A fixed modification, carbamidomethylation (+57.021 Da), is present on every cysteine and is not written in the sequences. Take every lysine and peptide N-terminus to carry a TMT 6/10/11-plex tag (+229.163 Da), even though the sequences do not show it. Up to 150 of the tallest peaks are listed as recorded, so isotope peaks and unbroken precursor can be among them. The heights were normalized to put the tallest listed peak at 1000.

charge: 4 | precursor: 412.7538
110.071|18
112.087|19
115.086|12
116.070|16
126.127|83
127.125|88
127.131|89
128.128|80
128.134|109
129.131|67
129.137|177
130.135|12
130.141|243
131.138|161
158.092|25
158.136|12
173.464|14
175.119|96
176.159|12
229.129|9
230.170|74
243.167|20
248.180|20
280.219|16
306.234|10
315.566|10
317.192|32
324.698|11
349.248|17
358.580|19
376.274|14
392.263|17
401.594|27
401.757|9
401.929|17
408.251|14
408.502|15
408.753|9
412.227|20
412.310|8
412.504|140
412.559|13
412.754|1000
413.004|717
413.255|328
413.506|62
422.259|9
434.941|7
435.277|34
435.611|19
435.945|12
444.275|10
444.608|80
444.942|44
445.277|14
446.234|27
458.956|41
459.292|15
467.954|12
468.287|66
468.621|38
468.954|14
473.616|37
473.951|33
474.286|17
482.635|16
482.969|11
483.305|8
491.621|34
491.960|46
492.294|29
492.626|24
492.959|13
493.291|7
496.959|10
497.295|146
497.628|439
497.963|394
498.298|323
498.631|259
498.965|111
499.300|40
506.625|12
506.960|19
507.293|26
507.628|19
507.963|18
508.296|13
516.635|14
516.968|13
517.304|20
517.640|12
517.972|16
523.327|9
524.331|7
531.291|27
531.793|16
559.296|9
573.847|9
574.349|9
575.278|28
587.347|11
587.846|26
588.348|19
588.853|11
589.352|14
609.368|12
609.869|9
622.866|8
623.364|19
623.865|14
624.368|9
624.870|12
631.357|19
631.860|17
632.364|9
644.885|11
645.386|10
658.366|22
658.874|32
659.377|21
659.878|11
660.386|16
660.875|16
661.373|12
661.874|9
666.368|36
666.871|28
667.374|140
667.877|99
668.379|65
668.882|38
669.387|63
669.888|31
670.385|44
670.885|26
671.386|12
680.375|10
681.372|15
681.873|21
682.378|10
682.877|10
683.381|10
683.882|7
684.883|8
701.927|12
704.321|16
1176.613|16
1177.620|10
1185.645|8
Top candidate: KKEEEAAR
Est. probability: 0.99
Modified residues: only the fixed ones; Monoisotopic mass: 1646.9924 Da; Error: -3.8 ppm; Bonds covered: 7 of 7; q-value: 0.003; Taxon: Chaetomium thermophilum; Precursor neutral mass: 1646.986 Da
Labelled peaks: 175.119 -> y_1, 317.192 -> y_3, 446.234 -> y_4, 575.278 -> y_5, 704.321 -> y_6, 531.291 -> y_7²⁺, 315.566 -> b_2³⁺, 358.580 -> b_3³⁺, 401.594 -> b_4³⁺, 444.608 -> b_5³⁺, 701.927 -> b_6²⁺, 468.287 -> b_6³⁺, 158.092 -> y_1-NH3, 229.129 -> y_2-NH3, 408.251 -> parent-H2O⁴⁺, 412.754 -> parent⁴⁺, 112.087 -> imm. R-NH3, 230.170 -> cleaved tag, 126.127 -> reporter ion, 127.125 -> reporter ion, 127.131 -> reporter ion, 128.128 -> reporter ion, 128.134 -> reporter ion, 129.131 -> reporter ion, 129.137 -> reporter ion, 130.135 -> reporter ion, 130.141 -> reporter ion, 131.138 -> reporter ion, 401.929 -> b_4³⁺ 13C, 408.502 -> parent-H2O⁴⁺ 13C, 408.753 -> parent-H2O⁴⁺ 13C2, 413.004 -> parent⁴⁺ 13C, 413.255 -> parent⁴⁺ 13C2, 413.506 -> parent⁴⁺ 13C3, 444.942 -> b_5³⁺ 13C, 445.277 -> b_5³⁺ 13C2, 468.621 -> b_6³⁺ 13C, 468.954 -> b_6³⁺ 13C2, 531.793 -> y_7²⁺ 13C

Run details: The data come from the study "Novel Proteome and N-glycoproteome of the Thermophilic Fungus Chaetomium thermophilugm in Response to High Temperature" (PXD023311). Sample species: Thermochaetoides thermophila. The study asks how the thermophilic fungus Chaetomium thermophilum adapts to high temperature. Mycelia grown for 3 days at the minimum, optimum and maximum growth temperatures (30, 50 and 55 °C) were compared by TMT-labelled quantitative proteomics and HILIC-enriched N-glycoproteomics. The sample: strain: CGMCC 3.17990; material: mycelium; medium: CCM medium; time: 3 days growth; temperature: 30, 50 and 55 °C mixed in one TMT set; fraction: 17. Proteins were cut into peptides with trypsin. Mass spectrometer Q Exactive Plus, fragmentation HCD.